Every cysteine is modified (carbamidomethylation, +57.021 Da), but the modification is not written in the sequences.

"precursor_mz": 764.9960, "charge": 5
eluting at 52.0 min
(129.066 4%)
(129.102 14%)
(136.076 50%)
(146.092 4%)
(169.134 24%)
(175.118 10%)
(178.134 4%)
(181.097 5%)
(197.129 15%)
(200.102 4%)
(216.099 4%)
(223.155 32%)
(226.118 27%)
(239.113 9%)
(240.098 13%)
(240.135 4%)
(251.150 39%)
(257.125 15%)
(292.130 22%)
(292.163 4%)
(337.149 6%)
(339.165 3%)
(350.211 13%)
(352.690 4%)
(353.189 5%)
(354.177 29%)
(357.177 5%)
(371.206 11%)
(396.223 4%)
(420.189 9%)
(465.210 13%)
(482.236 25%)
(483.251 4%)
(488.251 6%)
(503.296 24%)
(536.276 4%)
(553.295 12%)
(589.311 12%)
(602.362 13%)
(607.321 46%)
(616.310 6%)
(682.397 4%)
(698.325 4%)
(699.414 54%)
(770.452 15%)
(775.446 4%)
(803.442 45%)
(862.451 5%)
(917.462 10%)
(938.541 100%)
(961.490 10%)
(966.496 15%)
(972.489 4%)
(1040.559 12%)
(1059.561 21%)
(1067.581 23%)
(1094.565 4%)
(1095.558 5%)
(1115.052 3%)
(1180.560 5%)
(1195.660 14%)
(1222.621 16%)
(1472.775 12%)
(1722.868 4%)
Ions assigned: 136.08 is immonium Y, 169.13 is PV-CO internal, 175.12 is y1, 197.13 is PV internal, 200.10 is AQ internal, 216.10 is QS internal, 223.16 is a2, 226.12 is QP internal, 240.14 is PAA internal, 251.15 is b2, 257.13 is QQ internal, 292.13 is YQ internal, 292.16 is YK internal, 350.21 is y6++, 352.69 is b7++, 354.18 is QQP internal, 357.18 is PTSA internal, 396.22 is QPVA internal, 420.19 is YQQ internal, 482.24 is QQPQ internal, 488.25 is PVYQ internal, 503.30 is y4, 536.28 is b5, 553.30 is PTSAPV internal, 589.31 is b6-H2O, 602.36 is y5, 607.32 is b6, 616.31 is PVYQQ internal, 682.40 is y6-NH3, 699.41 is y6, 770.45 is y7, 775.45 is a8, 803.44 is b8, 917.46 is y17-NH3++, 938.54 is y9, 961.49 is y18++, 966.50 is b9, 1059.56 is y20++, 1067.58 is y10, 1094.57 is b10, 1115.05 is y21-NH3++, 1222.62 is b11, 1472.78 is y14, 1722.87 is y16
Proposed sequence: HIPTSAPVYQQPQQQPVAQSYGGYKEPAAPVSIQR
How sure: 99%
Next best: n/a
Mods: none; Precursor error: +2.7 ppm; Explained intensity: 85%; From protein: LIM and SH3 domain protein 1 (LASP1, Q14847); Residues: 163-197; Measured neutral mass: 3819.944 Da; Stretches of unproven order: H1-I2, P3-S5, P12-Q15, P16-V17, A18-Q19, S20-Y21, G22-K25, P27-A28, S32-Q34

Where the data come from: Source organism: Homo sapiens. The sample: strain: HCA2-hTert; material: primary fibroblasts; genotype: ATG5 knockout; treatment: heavy SILAC labeling (13C6 Arg, 13C6 Lys); time: 0 days of labeling; medium: SILAC MEM with 15% dialyzed FBS; setting: confluent quiescent culture. Peptides were fragmented with HCD.